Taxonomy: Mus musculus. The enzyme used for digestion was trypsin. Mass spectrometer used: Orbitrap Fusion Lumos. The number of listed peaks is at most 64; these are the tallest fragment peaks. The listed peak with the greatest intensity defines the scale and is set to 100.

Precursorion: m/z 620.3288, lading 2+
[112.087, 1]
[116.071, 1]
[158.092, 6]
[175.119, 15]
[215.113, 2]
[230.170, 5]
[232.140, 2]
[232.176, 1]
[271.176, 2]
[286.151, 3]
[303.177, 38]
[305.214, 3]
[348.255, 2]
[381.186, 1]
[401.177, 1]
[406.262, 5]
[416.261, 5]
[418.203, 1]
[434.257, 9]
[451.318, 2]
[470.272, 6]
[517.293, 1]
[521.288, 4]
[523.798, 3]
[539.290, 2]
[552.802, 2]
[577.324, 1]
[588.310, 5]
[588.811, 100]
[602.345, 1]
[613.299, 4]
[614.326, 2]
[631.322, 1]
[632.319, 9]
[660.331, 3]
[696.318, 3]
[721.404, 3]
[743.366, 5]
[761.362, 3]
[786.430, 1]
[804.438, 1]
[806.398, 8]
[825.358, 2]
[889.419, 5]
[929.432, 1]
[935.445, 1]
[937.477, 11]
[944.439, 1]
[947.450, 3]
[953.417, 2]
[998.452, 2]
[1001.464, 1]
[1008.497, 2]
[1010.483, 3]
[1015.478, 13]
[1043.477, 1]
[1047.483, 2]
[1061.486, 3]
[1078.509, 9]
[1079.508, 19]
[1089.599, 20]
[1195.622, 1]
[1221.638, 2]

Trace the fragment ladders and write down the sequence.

Precursor at m/z 620.3288 and 2+, hence neutral mass 1238.643 Da.

For the y series, read from the C-terminus and start from water plus a proton (19.018):
y1 175.119: +156.101 = R
y2 232.140: +57.021 = G
y3 303.177: +71.037 = A
y4 418.203: +115.026 = D
y ion 806.398: +388.195 = an unresolved gap
Intact peptide (MH+) less the final y ion: 433.25 = E with the terminal +304.21

b series, read from the N-terminus, starting from a proton (1.007):
b1 434.257: +433.250 = E with the terminal +304.21
b2 521.288: +87.031 = S
b4 721.404: +200.116 = perhaps L/I + S, or T + V (order unknown)
b6 937.477: +216.073 = perhaps D + T, or E + S (order unknown)
Going from the last b ion to the whole peptide (MH+ minus water): 284.16 = perhaps Q + R (order unknown)

Across the two ladders, b 721.404 to the complement of y 418.203: 101.05 = T

So far the sequence reads [TMTpro]-ES{200.116}TDAGR, with masses in place of the unread parts.

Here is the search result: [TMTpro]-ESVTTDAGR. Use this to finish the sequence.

- VT: calculated 200.116, observed 200.116
Its calculated mass is 1238.643 Da, and the precursor gives 1238.643.

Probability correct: 99%
Identified fragments: imm(R-NH3) 112.087; y1-NH3 158.092; y1 175.119; y2-NH3 215.113; y2 232.140; y3-NH3 286.151; y3 303.177; whole tag 305.214; y4-NH3 401.177; a1 406.262; y4 418.203; b1 434.257; b2 521.288; b3-H2O 602.345; b4 721.404; b5-H2O 804.438; y8 806.398; b6 937.477